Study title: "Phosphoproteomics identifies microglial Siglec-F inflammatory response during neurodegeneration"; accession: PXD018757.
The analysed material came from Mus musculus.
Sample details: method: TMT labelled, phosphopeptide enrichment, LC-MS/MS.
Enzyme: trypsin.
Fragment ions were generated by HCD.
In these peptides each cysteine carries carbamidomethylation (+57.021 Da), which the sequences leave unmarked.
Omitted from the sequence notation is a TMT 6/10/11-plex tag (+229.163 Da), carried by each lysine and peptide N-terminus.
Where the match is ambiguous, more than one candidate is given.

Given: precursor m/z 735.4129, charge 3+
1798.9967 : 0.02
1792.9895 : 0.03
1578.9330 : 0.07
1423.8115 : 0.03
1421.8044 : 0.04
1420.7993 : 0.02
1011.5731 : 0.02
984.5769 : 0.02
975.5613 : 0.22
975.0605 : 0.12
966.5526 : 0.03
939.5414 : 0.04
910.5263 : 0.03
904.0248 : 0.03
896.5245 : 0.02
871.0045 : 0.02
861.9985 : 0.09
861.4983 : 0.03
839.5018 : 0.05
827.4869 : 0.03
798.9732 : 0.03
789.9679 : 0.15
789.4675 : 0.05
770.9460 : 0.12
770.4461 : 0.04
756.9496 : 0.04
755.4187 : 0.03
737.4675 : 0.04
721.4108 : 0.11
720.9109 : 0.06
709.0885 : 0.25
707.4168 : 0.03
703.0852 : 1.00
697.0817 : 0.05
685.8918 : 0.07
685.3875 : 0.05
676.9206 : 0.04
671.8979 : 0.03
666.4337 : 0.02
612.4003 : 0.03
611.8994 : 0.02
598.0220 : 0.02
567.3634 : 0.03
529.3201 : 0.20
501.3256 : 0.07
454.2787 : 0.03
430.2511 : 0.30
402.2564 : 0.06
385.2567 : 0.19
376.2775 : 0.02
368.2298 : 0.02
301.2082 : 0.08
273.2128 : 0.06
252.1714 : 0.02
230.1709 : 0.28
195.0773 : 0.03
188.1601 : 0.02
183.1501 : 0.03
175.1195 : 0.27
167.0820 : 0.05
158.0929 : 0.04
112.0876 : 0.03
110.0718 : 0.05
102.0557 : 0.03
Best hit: AEVPEEQKAVLS[Phospho]PIR
Match probability: 0.99
Mass error: +6.8 ppm
Matched intensity: 41%
From protein: [F-actin]-monooxygenase MICAL3 (Mical3, Q8CJ19)
Protein positions: 1205-1219
Organism: Mus musculus
Precursor neutral mass: 2203.217 Da
What each peak is: 102.0557 [imm(E)], 112.0876 [imm(R-NH3)], 158.0929 [y_1-NH3], 175.1195 [y_1], 230.1709 [whole tag], 273.2128 [a_1], 301.2082 [b_1], 368.2298 [y_3-NH3], 385.2567 [y_3], 402.2564 [a_2], 430.2511 [b_2], 454.2787 [y_4-H3PO4], 501.3256 [a_3], 529.3201 [b_3], 567.3634 [y_5-H3PO4], 611.8994 [y_9-H3PO4^2+], 612.4003 [y_9-H3PO4^2+ isotope], 666.4337 [y_6-H3PO4], 685.3875 [b_8^2+], 685.8918 [b_8^2+ isotope], 720.9109 [b_9^2+], 737.4675 [y_7-H3PO4], 755.4187 [b_5], 770.4461 [b_10^2+], 789.4675 [y_12-H3PO4^2+], 861.4983 [b_12-H3PO4^2+]